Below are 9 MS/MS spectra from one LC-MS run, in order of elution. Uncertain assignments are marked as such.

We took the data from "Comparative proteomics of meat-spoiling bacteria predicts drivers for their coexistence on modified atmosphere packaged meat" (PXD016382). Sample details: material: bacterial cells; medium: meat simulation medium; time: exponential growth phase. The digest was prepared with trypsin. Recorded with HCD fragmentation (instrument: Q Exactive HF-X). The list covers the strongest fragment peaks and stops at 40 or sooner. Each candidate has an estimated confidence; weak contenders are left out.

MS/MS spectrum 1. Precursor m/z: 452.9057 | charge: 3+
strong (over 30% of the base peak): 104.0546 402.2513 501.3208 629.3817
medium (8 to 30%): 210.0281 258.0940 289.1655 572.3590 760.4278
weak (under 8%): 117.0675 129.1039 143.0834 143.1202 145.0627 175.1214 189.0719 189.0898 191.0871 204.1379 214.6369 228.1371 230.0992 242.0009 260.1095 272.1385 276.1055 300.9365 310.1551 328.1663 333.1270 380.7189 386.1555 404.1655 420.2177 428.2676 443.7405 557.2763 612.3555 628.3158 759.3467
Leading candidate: none found

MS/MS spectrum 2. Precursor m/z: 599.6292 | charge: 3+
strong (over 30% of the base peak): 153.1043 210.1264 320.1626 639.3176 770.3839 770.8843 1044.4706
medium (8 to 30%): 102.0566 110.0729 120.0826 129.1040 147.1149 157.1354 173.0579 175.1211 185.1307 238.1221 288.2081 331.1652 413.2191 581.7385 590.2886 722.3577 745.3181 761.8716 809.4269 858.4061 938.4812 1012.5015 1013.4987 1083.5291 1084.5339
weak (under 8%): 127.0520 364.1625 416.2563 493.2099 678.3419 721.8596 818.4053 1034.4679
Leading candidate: DNERTELEGLPEHEK selected as M+1 [99%]
Explained intensity: 36%; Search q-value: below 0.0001
Identified fragments:
y1: 147.1149
y3: 413.2191
y5: 639.3176
y5^2+: 320.1626
y7: 809.4269
b6: 745.3181
b7: 858.4061
b9: 1044.4706
y1-18: 129.1040
b6-18^2+: 364.1625
internal PEHE: 493.2099
imm. E: 102.0566
imm. H: 110.0729

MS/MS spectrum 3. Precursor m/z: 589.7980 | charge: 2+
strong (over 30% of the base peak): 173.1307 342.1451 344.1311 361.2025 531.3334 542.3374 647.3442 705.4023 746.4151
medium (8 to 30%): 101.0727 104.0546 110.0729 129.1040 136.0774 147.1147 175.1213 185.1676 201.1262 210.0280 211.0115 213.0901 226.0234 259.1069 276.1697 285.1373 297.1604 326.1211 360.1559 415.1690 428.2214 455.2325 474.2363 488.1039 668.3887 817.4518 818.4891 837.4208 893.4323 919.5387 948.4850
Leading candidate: ETMAVNN[Deamidated]LASK [50%]; else ETMAVN[Deamidated]NLASK [45%]
Positional isomers that this scan does not fully resolve.
Identified fragments (first sequence):
y1: 147.1147
y6: 647.3442
y7: 746.4151
y8: 817.4518
y9: 948.4850
y1-18: 129.1040
b2-18: 213.0901
b3-18: 344.1311
b4-18: 415.1690
imm. M: 104.0546

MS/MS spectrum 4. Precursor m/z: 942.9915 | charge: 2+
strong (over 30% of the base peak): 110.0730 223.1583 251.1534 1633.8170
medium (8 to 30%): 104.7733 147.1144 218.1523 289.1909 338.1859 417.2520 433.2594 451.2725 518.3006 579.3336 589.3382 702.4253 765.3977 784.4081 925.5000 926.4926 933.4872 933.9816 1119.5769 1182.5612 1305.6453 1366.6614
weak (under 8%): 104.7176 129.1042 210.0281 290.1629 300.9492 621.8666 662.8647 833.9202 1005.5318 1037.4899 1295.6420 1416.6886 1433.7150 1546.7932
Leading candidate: HISLQGENTSDLATQAAK selected as M+1 [99%]
Explained intensity: 84%; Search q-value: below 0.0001
Identified fragments:
y1: 147.1144
y2: 218.1523
y3: 289.1909
y4: 417.2520
y5: 518.3006
y6: 589.3382
y7: 702.4253
y10: 1005.5318
y11: 1119.5769
y13: 1305.6453
y14: 1433.7150
y15: 1546.7932
y16: 1633.8170
b2: 251.1534
b3: 338.1859
b4: 451.2725
b5: 579.3336
b7: 765.3977
b11: 1182.5612
b12: 1295.6420
b13: 1366.6614
b16^2+: 833.9202
y1-18: 129.1042
y14-17: 1416.6886
b4-18: 433.2594
a2: 223.1583
prec-18^2+: 933.4872
prec-17^2+: 933.9816
imm. H: 110.0730

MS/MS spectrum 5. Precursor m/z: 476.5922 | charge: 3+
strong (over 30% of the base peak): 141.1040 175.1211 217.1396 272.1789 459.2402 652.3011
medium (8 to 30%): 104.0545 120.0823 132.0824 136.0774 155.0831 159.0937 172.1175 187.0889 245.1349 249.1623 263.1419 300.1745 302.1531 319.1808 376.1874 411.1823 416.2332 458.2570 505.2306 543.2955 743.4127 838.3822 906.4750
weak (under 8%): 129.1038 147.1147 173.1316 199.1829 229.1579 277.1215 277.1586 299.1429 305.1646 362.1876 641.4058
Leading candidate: MIIYYSLTGHTK selected as M+1 [80%]; else anything else [20%]
Identified fragments:
y1: 147.1147
y5: 543.2955
y7: 743.4127
y8: 906.4750
b2: 245.1349
y1-18: 129.1038
a2: 217.1396
imm. M: 104.0545
imm. Y: 136.0774

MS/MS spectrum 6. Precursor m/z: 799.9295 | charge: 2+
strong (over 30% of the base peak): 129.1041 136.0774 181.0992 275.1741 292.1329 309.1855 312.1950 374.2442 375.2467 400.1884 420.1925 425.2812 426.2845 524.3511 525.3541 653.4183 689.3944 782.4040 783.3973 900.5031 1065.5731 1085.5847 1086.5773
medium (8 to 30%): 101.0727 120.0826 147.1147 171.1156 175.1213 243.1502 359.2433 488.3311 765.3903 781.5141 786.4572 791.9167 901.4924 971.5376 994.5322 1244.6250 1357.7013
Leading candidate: YQQIANFTVETVGK selected as M+1 [80%]; else anything else [20%]
Identified fragments:
y1: 147.1147
y9: 994.5322
y10: 1065.5731
b2: 292.1329
b3: 420.1925
y1-18: 129.1041
imm. Q: 101.0727
imm. F: 120.0826
imm. Y: 136.0774

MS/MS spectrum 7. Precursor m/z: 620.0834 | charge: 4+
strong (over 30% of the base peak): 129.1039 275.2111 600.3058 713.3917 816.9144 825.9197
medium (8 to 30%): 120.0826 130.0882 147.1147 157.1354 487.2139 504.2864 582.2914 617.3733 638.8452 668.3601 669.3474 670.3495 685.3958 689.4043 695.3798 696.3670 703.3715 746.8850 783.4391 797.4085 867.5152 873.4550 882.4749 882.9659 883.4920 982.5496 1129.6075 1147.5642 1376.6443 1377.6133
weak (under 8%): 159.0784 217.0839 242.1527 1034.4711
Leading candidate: TPHSVSVKFTDFPYVGVWSPPK selected as M+2 [80%]; else anything else [20%]
Identified fragments:
y1: 147.1147
y6: 713.3917
y10: 1129.6075
y11^2+: 638.8452
y12^2+: 696.3670
y13^2+: 746.8850
b11^2+: 600.3058
y1-18: 129.1039
y1-17: 130.0882
y6-18: 695.3798
b16-17^2+: 873.4550
imm. F: 120.0826

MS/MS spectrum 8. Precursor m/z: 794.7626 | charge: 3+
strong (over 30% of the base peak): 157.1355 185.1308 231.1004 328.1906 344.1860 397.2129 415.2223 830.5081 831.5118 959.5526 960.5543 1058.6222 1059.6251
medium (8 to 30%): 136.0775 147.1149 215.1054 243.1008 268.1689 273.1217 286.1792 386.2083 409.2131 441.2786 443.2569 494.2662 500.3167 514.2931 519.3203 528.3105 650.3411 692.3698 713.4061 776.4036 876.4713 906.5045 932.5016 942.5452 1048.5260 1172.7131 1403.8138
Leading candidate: HYLVSLYQTADALITPTPYSK selected as M+1 [85%]; else anything else [15%]
Explained intensity: 16%; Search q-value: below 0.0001
Identified fragments:
y1: 147.1149
y3: 397.2129
y4: 494.2662
y6: 692.3698
y8: 906.5045
b6: 713.4061
b7: 876.4713
imm. Y: 136.0775

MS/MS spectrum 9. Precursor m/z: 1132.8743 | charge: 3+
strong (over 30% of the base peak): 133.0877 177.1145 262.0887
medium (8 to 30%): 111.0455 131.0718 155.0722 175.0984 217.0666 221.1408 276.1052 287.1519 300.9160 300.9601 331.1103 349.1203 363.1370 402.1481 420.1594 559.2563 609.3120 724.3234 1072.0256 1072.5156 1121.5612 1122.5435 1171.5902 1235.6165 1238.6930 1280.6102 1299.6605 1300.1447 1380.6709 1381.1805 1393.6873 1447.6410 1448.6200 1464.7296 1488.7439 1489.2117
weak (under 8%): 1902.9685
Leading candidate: M[Oxidation]NSASQYQQVVNALNALVHDGDALDDNGQYK selected as M+2 [20%]; else M[Oxidation]NSASQYQQVVNALN[Deamidated]ALVHDGDALDDNGQYK selected as M+1 [15%]; else M[Oxidation]NSASQYQQVVN[Deamidated]ALNALVHDGDALDDNGQYK selected as M+1 [15%]; else M[Oxidation]NSASQYQQ[Deamidated]VVNALNALVHDGDALDDNGQYK selected as M+1 [5%]; else anything else [45%]
The extra dalton could be deamidation or an isotope peak.
Identified fragments (first sequence):
y5: 609.3120
y6: 724.3234
y13: 1447.6410
y20^2+: 1072.0256
y21^2+: 1121.5612
y25^2+: 1380.6709
b2: 262.0887
b3: 349.1203
b4: 420.1594
b3-18: 331.1103
b4-18: 402.1481
y25^2+ 13C: 1381.1805